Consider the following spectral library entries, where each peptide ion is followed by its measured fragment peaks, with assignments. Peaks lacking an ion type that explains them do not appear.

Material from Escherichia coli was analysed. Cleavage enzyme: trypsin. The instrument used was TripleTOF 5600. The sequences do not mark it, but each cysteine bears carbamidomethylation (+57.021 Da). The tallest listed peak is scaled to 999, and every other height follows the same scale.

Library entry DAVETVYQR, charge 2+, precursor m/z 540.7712
159.079	414	a2
187.069	357	b2
258.146	214	a3
286.138	214	b3
415.176	143	b4
447.736	214	y7^2
466.247	359	y3
565.315	428	y4
666.364	999	y5
795.385	856	y6
894.482	233	y7
Confidence in the match: almost certain, 99%